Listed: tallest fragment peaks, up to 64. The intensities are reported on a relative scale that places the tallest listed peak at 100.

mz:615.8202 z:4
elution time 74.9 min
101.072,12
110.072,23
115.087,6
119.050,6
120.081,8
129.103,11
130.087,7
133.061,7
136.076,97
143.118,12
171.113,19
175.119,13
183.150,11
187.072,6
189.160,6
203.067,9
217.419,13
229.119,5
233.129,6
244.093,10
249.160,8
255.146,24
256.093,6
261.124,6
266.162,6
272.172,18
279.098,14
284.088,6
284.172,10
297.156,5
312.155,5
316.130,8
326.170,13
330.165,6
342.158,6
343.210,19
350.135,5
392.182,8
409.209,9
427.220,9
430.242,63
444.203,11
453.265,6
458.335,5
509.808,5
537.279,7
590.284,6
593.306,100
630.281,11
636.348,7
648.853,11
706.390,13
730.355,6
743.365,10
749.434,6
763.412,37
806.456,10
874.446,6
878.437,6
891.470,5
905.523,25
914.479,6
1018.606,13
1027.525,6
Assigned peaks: 175.119 -> y1 +R, 272.172 -> y2 +P, 343.210 -> y3 +A, 430.242 -> y4 +S, 593.306 -> y5 +Y, 297.156 -> y5^2+, 706.390 -> y6 +L, 763.412 -> y7 +G, 891.470 -> y8 +Q, 171.113 -> b2 +LG, 806.456 -> b9, 905.523 -> b10 +V, 453.265 -> b10^2+, 1018.606 -> b11 +I, 509.808 -> b11^2+, 648.853 -> b13^2+ +YD, 255.146 -> y2-NH3, 874.446 -> y8-NH3, 143.118 -> a2, 187.072 -> internal DA, 203.067 -> internal SD, 244.093 -> internal DQ, 279.098 -> internal YD, 350.135 -> internal YDA, 392.182 -> internal IYD, 101.072 -> Imm-Q, 110.072 -> Imm-H, 136.076 -> Imm-Y
Likeliest peptide: LGVGAATHVVIYDASDQGLYSAPR
Match probability: 0.99
Modified residues: none
Formula: C109H170N30O35
Calculated mass: 2459.2445 Da
Mass error: +2.9 ppm
Backbone bonds with an ion: 13 of 23
From protein: 3-mercaptopyruvate sulfurtransferase (MPST, P25325)
Organism: Homo sapiens
Observed mass: 2459.252 Da
Order not shown by the fragments: L1-G2, V3-V9, Y12-D13, A14-D16

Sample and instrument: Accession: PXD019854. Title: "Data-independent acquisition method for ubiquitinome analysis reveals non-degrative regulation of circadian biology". The biological source of the sample is Homo sapiens. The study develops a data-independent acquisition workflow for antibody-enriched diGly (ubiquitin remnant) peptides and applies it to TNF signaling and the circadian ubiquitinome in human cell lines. Recorded for this sample: strain: U2OS; material: cells; treatment: MG132 (proteasome inhibitor); dose: 10 µM; time: 4 h; medium: DMEM with 10% fetal bovine serum; extract: diGly (K-ε-GG) antibody enrichment; fraction: pool P1. Proteolysis was carried out with trypsin. MS instrument: Q Exactive | fragmentation: HCD.